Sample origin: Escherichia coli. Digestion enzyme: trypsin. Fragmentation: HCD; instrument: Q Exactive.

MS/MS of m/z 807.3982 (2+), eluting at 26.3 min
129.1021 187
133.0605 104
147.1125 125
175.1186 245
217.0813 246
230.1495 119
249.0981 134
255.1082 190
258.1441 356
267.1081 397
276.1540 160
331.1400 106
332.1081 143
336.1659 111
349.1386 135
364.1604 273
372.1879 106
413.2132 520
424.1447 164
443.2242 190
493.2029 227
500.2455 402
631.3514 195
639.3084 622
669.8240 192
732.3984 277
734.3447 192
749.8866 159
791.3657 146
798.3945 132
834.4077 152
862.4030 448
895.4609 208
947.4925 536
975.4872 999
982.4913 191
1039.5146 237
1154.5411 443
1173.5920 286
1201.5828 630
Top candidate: DRIDYQALPEHEK
Assignment confidence: high, 99%
PTMs: none; Elemental formula: C70H108N20O24; Monoisotopic mass: 1612.7845 Da; Precursor mass error: -1.7 ppm; Share of listed intensity explained: 70%; Bond coverage: 8 of 12; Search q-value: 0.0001; From protein: Ribonucleoside-diphosphate reductase 1 subunit beta (nrdB, P69925); Protein positions: 59-71; Taxon: Escherichia coli; Measured neutral mass: 1612.782 Da; Residues whose order the peaks leave open: R2-D4, Y5-Q6, P9-E10
Assignments: y1-H2O = 129.10 | y1 = 147.11 | int(EH-H2O) = 249.10 | b2-NH3 = 255.11 | y2-H2O = 258.14 | int(EH) = 267.11 | y2 = 276.15 | int(PEH) = 364.16 | y3 = 413.21 | int(PEHE) = 493.20 | b4 = 500.25 | y5 = 639.31 | b11²⁺ = 669.82 | b12²⁺ = 734.34 | y12²⁺ = 749.89 | b6 = 791.37 | precursor-H2O²⁺ = 798.39 | a7 = 834.41 | b7 = 862.40 | a8 = 947.49 | b8 = 975.49 | a10 = 1173.59 | b10 = 1201.58